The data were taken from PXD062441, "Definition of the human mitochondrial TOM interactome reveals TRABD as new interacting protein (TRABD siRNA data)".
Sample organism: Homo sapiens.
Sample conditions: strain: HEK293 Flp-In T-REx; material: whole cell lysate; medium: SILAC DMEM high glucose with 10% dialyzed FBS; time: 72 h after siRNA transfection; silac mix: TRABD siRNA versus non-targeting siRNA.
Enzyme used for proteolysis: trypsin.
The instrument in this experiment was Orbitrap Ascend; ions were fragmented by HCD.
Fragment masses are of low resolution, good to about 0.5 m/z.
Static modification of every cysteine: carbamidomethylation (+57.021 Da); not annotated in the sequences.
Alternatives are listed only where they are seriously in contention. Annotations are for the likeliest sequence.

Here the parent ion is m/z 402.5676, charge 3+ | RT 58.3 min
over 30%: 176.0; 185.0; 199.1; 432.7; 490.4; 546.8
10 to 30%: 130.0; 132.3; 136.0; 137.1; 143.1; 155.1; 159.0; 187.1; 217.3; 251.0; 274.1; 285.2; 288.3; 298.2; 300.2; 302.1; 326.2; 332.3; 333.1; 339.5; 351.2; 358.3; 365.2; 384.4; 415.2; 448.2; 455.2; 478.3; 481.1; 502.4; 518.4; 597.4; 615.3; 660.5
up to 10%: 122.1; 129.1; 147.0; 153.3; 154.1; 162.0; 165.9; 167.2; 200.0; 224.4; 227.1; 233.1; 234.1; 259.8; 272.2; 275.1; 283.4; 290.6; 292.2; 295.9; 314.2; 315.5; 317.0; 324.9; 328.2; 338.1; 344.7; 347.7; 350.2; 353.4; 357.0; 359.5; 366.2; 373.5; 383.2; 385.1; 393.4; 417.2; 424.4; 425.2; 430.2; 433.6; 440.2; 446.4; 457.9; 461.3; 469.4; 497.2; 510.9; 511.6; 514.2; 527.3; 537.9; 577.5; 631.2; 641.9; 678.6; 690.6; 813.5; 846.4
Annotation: 159.0 Imm-W, 176.0 y2++, 185.0 y1, 199.1 a2, 227.1 b2 or y5+++, 283.4 y4++, 314.2 a3, 351.2 y2, 432.7 y6++, 448.2 y3-H2O, 490.4 y7++, 546.8 y8++, 678.6 y5
Interpretation: LLDWLVDR(+10)R(+10), high, 99%
Mods: a heavy SILAC label on R8 and a heavy SILAC label on R9
Elemental formula: C42[13C]12H88N8[15N]8O14
Calculated mass: 1204.6831 Da
Mass error: -1.8 ppm
Share of listed intensity explained: 33%
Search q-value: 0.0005
From protein: CDK5 regulatory subunit-associated protein 3 (CDK5RAP3, Q96JB5)